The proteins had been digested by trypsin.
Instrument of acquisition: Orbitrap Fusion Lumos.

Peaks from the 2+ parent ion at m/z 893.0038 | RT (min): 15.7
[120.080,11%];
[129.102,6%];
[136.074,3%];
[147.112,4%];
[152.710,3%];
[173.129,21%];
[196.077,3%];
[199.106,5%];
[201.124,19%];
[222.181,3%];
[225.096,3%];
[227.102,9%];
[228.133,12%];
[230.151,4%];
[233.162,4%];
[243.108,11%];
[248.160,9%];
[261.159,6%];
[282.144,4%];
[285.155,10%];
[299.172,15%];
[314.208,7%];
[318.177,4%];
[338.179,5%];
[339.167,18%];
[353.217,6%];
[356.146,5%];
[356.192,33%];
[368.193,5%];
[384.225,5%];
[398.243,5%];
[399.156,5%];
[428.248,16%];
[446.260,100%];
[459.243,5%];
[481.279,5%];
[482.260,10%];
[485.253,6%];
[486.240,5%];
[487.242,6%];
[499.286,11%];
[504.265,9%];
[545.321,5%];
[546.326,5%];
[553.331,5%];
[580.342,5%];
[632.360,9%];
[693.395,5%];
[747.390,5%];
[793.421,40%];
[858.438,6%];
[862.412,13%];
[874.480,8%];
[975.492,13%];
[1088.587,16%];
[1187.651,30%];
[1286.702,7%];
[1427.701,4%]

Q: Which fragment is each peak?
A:
129.102	y(1)-18
147.112	y(1)
173.129	a(2)
199.106	PT internal
201.124	b(2)
228.133	LN internal
230.151	y(2)-18
248.160	y(2)
285.155	NAV internal
299.172	LNA internal
314.208	b(3)
384.225	NAVV internal
428.248	b(4)
446.260	y(4)
481.279	b(5)-18
482.260	b(5)-17
499.286	b(5)
545.321	y(5)
580.342	b(6)-18
632.360	y(6)
747.390	y(7)
862.412	y(8)
975.492	y(9)
1088.587	y(10)
1187.651	y(11)
1286.702	y(12)

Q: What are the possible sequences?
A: SILNAVVLIDDSVPTTK (0.99)

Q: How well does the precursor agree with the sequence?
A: Against the calculated m/z of 893.0038, the error is 0.0 ppm.

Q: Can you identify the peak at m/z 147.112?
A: The annotation at m/z 147.112 is y(1), which stands for the last residue (K), charge 1+.

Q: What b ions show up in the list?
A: b2, b3, b4 and b5.